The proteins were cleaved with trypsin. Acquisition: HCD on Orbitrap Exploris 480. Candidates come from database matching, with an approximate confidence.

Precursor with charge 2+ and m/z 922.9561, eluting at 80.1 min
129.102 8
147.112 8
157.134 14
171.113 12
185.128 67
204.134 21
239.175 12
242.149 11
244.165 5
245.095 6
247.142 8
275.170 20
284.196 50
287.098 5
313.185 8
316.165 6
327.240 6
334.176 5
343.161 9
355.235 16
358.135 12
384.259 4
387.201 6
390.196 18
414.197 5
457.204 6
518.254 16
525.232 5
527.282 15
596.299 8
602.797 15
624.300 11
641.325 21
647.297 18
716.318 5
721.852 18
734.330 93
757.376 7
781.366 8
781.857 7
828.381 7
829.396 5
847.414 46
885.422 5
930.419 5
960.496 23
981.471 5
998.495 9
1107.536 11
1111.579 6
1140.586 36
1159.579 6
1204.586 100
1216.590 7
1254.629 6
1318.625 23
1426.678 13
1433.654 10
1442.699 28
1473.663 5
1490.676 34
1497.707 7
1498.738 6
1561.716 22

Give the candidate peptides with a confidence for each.
LAVAGDNPM(ox)LLSEQDAGK
Certainty: 0.99

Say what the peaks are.
* 1204.586 = y11
* 734.330 = y7
* 185.128 = b2
* 284.196 = b3
* 847.414 = y8
* 1140.586 = y11-CH4SO
* 1490.676 = y14
* 1318.625 = y12
* 960.496 = y9
* 1561.716 = y15
* 204.134 = y2
* 641.325 = b7
* 275.170 = y3
* 647.297 = y6
* 390.196 = y4
* 355.235 = b4
* 518.254 = y5
* 527.282 = b6
* 602.797 = y11++
* 157.134 = a2
* 1426.678 = y14-CH4SO
* 171.113 = internal AV
* 358.135 = internal AGDN
* 624.300 = b7-NH3
* 1107.536 = y10
* 242.149 = internal AVA
* 1433.654 = y13
* 343.161 = internal VAGD
* 998.495 = b10
* 129.102 = y1-H2O
* 147.112 = y1
* 781.366 = y15++
* 1497.707 = y15-CH4SO
* 245.095 = internal PM(ox)
* 327.240 = a4
* 1111.579 = b11
* 1254.629 = y12-CH4SO
* 716.318 = y7-H2O
* 981.471 = b10-NH3
* 829.396 = y8-H2O
* 287.098 = internal GDN

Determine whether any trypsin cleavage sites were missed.
No missed sites.